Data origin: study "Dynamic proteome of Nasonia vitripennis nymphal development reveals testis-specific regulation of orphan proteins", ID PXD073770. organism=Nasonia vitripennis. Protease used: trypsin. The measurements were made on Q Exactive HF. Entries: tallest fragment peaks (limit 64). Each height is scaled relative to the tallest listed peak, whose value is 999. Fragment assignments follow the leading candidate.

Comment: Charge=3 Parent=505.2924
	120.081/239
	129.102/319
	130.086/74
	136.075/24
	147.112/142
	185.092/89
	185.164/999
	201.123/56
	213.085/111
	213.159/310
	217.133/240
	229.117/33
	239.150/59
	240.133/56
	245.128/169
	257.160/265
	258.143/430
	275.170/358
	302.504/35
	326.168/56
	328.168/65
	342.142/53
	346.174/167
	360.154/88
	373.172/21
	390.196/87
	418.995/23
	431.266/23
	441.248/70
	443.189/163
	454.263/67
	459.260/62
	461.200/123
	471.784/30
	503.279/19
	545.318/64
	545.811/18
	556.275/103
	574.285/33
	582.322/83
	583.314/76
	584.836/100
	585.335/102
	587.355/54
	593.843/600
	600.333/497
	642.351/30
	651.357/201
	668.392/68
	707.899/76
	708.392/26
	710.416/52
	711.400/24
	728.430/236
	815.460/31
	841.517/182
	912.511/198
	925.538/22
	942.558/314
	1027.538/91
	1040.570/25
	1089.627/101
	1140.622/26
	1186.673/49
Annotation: imm(F) at 120.081 | y1-H2O at 129.102 | y1-NH3 at 130.086 | y1 at 147.112 | int. DP-CO at 185.092 | a2 at 185.164 | int. LD-CO at 201.123 | int. DP at 213.085 | b2 at 213.159 | int. PF-CO at 217.133 | int. LD at 229.117 | int. PF at 245.128 | y2-H2O at 257.160 | y2-NH3 at 258.143 | y2 at 275.170 | int. LDP at 326.168 | int. PFT at 346.174 | int. DPF at 360.154 | y3-NH3 at 373.172 | y3 at 390.196 | int. KPID at 454.263 | int. PFTI at 459.260 | int. DPFT at 461.200 | y8^2+ at 471.784 | y4 at 503.279 | y9^2+ at 545.318 | y5-H2O at 582.322 | y10-H2O^2+ at 584.836 | y10-NH3^2+ at 585.335 | int. PFTIK at 587.355 | y10^2+ at 593.843 | y5 at 600.333 | y11-H2O^2+ at 642.351 | y11^2+ at 651.357 | y12^2+ at 707.899 | y6-H2O at 710.416 | y6-NH3 at 711.400 | y6 at 728.430 | y7 at 841.517 | y8-NH3 at 925.538 | y8 at 942.558 | y9 at 1089.627 | y10 at 1186.673
Rank 1: VLDPFTIKPIDQK (99%)
Modifications: none; Molecular formula: C71H116N16O20; Cleavages seen: 12 of 12; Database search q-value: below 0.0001; From protein: transketolase (100115215, A0A7M7G1J0); Location: 536-548; Organism: Nasonia vitripennis; Neutral mass: 1512.855 Da